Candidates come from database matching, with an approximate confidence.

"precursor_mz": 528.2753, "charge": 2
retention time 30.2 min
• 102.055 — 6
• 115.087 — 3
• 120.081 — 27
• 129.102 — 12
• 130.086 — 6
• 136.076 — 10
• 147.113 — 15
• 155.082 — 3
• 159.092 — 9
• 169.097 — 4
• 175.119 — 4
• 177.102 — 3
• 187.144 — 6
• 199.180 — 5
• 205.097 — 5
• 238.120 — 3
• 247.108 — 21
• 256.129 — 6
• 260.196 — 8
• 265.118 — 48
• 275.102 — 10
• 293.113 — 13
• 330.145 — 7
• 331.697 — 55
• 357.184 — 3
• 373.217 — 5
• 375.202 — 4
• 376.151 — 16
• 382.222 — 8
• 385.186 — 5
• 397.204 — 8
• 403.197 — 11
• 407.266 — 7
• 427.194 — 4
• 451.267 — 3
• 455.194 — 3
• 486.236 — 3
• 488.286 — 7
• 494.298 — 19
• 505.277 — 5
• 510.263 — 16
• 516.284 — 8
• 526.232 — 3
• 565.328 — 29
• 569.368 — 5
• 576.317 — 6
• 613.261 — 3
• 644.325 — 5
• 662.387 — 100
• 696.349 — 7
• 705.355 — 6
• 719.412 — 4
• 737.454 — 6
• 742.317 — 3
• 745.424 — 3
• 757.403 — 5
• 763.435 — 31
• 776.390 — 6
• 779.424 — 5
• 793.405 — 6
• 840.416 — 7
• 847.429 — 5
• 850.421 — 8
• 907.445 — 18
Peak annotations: 147.113 -> y1, 260.196 -> y2, 407.266 -> y3, 494.298 -> y4, 662.387 -> y6, 331.697 -> y6²⁺, 763.435 -> y7, 382.222 -> y7²⁺, 293.113 -> b2, 129.102 -> y1-H2O, 130.086 -> y1-NH3, 745.424 -> y7-H2O, 373.217 -> y7-H2O²⁺, 275.102 -> b2-H2O, 376.151 -> b3-H2O, 102.055 -> a1, 265.118 -> a2, 169.097 -> int. PA, 238.120 -> int. PAS-H2O, 256.129 -> int. PAS, 403.197 -> int. PASF, 516.284 -> int. PASFL, 120.081 -> imm(F), 136.076 -> imm(Y)
Best match: EYTPASFLK (prob. 99%)
Modified residues: none; Calculated mass: 1054.5335 Da; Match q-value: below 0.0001; Source protein: Aminopeptidase (Celly_1041, F0RER5); Location: 181-189; Protein's organism: Cellulophaga lytica

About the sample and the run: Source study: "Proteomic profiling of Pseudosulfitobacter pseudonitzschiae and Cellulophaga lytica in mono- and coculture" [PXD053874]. Species listed for the study: Cellulophaga lytica and Pseudosulfitobacter pseudonitzschiae. Protein cleavage by trypsin. Fragment spectra were generated by HCD and measured on Orbitrap Exploris 480.